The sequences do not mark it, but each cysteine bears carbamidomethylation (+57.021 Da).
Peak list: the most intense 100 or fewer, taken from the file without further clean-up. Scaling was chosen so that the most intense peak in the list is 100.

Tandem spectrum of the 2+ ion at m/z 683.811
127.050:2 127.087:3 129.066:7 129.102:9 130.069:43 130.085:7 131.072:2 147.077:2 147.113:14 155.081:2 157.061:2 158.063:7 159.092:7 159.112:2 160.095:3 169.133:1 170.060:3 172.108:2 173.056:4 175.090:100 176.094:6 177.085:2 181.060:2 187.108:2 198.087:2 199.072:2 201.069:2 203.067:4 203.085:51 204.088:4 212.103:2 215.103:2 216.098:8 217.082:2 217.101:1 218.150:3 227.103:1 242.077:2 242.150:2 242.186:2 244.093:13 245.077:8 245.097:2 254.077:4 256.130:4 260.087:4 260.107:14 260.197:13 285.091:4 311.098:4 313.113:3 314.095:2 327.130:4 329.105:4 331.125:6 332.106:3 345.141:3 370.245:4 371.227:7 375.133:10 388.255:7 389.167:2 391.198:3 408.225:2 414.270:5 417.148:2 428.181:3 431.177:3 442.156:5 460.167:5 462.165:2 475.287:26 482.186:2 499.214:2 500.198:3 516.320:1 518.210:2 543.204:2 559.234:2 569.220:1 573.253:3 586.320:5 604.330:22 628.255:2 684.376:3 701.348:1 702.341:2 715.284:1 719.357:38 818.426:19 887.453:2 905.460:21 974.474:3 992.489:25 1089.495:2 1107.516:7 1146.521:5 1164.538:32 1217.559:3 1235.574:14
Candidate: MAGDSSVDESQLK, probability 99%
PTMs: none | Chemical formula: C54H91N15O24S | Share of listed intensity explained: 78% | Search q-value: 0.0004 | Neutral mass: 1365.607 Da | Residues the ladder does not order: none
Marked peaks:
175.090 → a2
203.085 → b2
719.357 → y6
1164.538 → y11
475.287 → y4
992.489 → y9
604.330 → y5
905.460 → y8
818.426 → y7
1235.574 → y12
260.107 → b3
147.113 → y1
260.197 → y2
244.093 → internal AGD
375.133 → b4
129.102 → y1-H2O
216.098 → internal SQ
245.077 → internal DE
1107.516 → y10
371.227 → y3-NH3
130.085 → y1-NH3
388.255 → y3
129.066 → internal AG
331.125 → internal AGDS
176.094 → a2 iso1
1146.521 → y11-H2O
586.320 → y5-H2O
460.167 → internal DESQ
370.245 → y3-H2O
260.087 → internal GDS
203.067 → internal DS
327.130 → internal ESQ-H2O
204.088 → b2 iso1
173.056 → internal GD
332.106 → internal DES
974.474 → y9-H2O
431.177 → internal SVDE
345.141 → internal ESQ
1217.559 → y12-H2O
389.167 → internal DSSV
242.077 → internal GDS-H2O
159.112 → internal SV-CO
314.095 → internal DES-H2O
462.165 → b5
217.082 → internal ES
242.186 → y2-H2O
199.072 → internal ES-H2O
187.108 → internal SV
887.453 → y8-H2O
215.103 → internal VD
198.087 → internal SQ-H2O
245.097 → internal AGD iso1
242.150 → internal QL
217.101 → internal SQ iso1
701.348 → y6-H2O

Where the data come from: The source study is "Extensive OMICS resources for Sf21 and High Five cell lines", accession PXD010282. Species listed for the study: Spodoptera frugiperda and Trichoplusia ni. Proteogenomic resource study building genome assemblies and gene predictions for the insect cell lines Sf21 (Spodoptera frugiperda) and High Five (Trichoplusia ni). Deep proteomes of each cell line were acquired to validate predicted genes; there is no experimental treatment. Sample conditions: strain: Sf21; material: cells; extract: tryptic peptides, high pH reversed-phase prefractionated; method: MaxQuant Andromeda peak list, HCD FTMS. The digest was prepared with trypsin. Fragment peaks have been charge-reduced to 1+ wherever their charge could be determined.